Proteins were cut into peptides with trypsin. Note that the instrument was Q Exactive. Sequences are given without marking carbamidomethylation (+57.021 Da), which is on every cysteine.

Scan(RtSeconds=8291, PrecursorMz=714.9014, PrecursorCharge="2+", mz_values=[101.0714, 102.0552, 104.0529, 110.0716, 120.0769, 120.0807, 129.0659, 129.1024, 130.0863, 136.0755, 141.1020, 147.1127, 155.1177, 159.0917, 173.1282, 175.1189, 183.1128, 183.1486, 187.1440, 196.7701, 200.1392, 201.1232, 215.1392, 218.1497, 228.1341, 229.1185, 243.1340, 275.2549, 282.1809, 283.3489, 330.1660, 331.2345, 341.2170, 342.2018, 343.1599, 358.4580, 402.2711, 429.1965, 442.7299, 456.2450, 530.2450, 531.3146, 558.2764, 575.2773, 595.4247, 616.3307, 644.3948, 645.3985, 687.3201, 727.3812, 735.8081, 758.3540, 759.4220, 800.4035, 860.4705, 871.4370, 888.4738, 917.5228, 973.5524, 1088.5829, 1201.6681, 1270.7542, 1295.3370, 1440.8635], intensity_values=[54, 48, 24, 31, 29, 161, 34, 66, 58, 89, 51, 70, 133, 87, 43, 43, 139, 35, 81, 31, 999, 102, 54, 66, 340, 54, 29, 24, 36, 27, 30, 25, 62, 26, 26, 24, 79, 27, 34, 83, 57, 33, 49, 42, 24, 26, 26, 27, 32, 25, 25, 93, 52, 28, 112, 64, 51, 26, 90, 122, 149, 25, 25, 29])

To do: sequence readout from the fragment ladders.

The precursor m/z of 714.9014 at charge 2+ translates to a neutral mass of 1427.788 Da.

y series, C-terminal residue first, counted from water plus a proton (19.018):
y1 147.1127: +128.0949 = K
y2 218.1497: +71.0370 = A
y3 331.2345: +113.0848 = L/I
y4 402.2711: +71.0366 = A
y5 531.3146: +129.0435 = E
y6 644.3948: +113.0802 = L/I
y7 759.4220: +115.0272 = D
y8 860.4705: +101.0485 = T
y9 973.5524: +113.0819 = L/I
y10 1088.5829: +115.0305 = D
y11 1201.6681: +113.0852 = L/I
Between the last y ion and the whole peptide (MH+): 227.13 = perhaps A + R, or L/I + N, or Q + V (order unknown)

The b-ion series, read from the N-terminus, with a start of 1.007 (one proton):
b2 228.1341: +227.1268 = perhaps A + R, or L/I + N, or Q + V (order unknown)
b3 341.2170: +113.0829 = L/I
b4 456.2450: +115.0280 = D

Together the steps give [227.1268]LDLTDLEALAK, with each open stretch written as its mass. Any L could be I.

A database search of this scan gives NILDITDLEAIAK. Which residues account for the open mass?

227.1268 Da is NI, whose residues add up to 227.127.
Total: 1427.787 Da calculated, 1427.788 Da from the precursor.

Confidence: confident
Ion assignments: 147.1127 y1, 218.1497 y2, 331.2345 y3, 402.2711 y4, 531.3146 y5, 644.3948 y6, 759.4220 y7, 860.4705 y8, 973.5524 y9, 1088.5829 y10, 1201.6681 y11, 228.1341 b2, 341.2170 b3, 456.2450 b4, 129.1024 y1-18, 130.0863 y1-17, 201.1232 y2-17, 200.1392 a2, 187.1440 internal IT-28, 215.1392 internal IT, 229.1185 internal LD, 243.1340 internal LE, 330.1660 internal DIT, 342.2018 internal ILD, 429.1965 internal DLEA, 102.0552 imm E